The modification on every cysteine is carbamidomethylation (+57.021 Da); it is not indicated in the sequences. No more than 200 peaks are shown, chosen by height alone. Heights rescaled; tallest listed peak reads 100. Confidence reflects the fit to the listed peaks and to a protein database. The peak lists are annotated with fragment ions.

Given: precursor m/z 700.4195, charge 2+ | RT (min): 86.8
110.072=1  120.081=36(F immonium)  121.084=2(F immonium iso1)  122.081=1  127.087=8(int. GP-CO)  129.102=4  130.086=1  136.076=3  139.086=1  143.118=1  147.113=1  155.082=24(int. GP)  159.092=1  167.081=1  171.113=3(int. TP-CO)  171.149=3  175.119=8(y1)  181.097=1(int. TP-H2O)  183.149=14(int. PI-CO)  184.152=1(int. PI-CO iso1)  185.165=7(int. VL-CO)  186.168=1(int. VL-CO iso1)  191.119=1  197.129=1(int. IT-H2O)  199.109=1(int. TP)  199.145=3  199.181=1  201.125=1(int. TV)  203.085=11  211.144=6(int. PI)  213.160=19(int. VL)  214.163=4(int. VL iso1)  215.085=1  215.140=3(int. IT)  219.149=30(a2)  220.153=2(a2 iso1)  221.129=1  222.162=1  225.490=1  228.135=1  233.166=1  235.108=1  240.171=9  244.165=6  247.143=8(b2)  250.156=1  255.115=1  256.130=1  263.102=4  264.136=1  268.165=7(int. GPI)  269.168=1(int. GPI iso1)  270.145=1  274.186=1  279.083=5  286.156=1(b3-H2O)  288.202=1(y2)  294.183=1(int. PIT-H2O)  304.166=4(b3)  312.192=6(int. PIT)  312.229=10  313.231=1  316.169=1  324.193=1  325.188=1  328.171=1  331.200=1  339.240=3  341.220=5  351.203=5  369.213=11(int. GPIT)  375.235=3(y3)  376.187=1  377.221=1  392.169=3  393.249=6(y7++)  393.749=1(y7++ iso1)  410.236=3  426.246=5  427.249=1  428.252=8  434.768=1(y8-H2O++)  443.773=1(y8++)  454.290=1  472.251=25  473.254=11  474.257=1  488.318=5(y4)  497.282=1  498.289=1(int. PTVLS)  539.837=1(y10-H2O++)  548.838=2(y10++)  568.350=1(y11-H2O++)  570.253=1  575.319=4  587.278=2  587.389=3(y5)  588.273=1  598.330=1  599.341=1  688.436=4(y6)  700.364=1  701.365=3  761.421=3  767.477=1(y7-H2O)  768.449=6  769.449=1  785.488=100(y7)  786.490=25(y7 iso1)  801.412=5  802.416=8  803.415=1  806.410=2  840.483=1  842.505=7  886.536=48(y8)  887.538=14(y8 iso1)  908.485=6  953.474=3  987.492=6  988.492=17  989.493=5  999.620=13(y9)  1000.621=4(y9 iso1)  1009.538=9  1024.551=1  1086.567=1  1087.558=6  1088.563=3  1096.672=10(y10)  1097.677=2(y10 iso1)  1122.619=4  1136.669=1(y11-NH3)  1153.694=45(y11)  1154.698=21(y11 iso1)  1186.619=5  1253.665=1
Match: FVGPITPTVLSLR
Match confidence: very high
Formula: C66H110N16O17; Calculated monoisotopic mass: 1398.8235 Da; Precursor error: +0.7 ppm; Intensity explained: 65%; Cleavages seen: 11 of 12; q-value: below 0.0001; Measured neutral mass: 1398.824 Da; Order not shown by the fragments: F1-V2

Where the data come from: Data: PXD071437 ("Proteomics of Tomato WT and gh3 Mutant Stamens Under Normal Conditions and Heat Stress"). The sample under study is from Solanum lycopersicum. The protease used was trypsin. The spectra were recorded on Q Exactive.